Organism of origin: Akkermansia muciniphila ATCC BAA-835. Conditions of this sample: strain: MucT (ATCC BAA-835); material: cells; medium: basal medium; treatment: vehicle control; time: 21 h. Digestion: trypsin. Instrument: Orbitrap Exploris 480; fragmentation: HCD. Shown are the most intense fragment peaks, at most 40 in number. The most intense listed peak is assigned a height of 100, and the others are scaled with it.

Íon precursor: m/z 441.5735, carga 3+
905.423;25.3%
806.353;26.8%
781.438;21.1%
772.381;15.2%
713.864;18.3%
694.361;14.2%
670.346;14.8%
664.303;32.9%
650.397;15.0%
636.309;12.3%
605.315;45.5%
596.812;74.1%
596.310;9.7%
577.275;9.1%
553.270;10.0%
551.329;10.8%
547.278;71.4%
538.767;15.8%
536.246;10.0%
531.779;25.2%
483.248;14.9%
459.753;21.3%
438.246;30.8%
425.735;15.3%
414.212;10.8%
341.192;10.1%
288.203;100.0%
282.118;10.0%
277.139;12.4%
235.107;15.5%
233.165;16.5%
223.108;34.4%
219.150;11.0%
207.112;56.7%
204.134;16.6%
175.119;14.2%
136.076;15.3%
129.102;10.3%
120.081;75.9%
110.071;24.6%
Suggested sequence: IFGSHMVLPHGK
Posterior probability: 0.99
Formula: C61H95N17O14S; Theoretical neutral mass: 1321.6965 Da; Intensity explained: 36%; Cleavages seen: 9 of 11; Protein: Sialate O-acetylesterase domain-containing protein (Amuc_0454, B2UNI0); Protein positions: 28-39; Species: Akkermansia muciniphila; Order not fixed by the main ion series: G3-S4, G11-K12
Fragment ions:
imm F 120.081
y11²⁺ 605.315
y4 438.246
y10²⁺ 531.779
imm H 110.071
y8²⁺ 459.753
y7 781.438
y2 204.134
a2 233.165
b7 772.381
y6 650.397
y5 551.329
y1-H2O 129.102
y3 341.192
internal-GSH 282.118
y11-H2O²⁺ 596.310